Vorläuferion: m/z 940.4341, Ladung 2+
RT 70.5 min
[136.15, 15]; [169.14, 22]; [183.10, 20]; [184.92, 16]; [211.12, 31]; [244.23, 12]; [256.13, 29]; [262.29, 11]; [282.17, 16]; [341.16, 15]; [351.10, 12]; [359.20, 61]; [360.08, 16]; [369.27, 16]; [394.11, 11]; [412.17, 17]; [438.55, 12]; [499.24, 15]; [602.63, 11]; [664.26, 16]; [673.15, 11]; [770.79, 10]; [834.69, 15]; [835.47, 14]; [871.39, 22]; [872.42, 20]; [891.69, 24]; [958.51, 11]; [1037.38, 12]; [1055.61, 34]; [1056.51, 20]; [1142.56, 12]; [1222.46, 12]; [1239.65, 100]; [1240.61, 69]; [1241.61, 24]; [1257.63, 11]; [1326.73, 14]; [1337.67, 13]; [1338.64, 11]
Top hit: LPASSSPSPSPTSSAS[Phospho]PSR (75%); alternatively LPASSSPSPSPTSS[Phospho]ASPSR (10%); alternatively LPASSSPSPSPTS[Phospho]SASPSR (5%)
Protein: GLC7-interacting protein 4 (GIP4, P39732)
Position in protein: 457-475
Assignments under the best match:
a2: 183.10
b2: 211.12
y2-H2O: 244.23
y2: 262.29
b3: 282.17
y3-H2O or a4: 341.16
y3: 359.20
y3 M+1: 360.08
b4: 369.27
y5-H3PO4: 499.24
y9-H3PO4: 871.39
y8: 872.42
parent-H3PO4²⁺: 891.69
y10-H3PO4: 958.51
y11-H3PO4: 1055.61
y10: 1056.51
y12-H3PO4: 1142.56
y12-H2O: 1222.46
y13-H3PO4: 1239.65
y12: 1240.61
y12 M+1: 1241.61
y14-H3PO4 or a15: 1326.73
y13: 1337.67
y13 M+1: 1338.64

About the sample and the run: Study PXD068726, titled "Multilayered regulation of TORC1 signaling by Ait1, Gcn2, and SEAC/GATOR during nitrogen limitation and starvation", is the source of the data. This sample is of Saccharomyces cerevisiae origin. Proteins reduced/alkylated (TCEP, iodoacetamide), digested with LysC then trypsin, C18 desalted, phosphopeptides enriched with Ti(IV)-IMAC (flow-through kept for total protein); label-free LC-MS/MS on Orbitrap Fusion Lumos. enzyme=trypsin. Spectrometer: Orbitrap Fusion Lumos. Fragment m/z values are accurate only to about 0.5.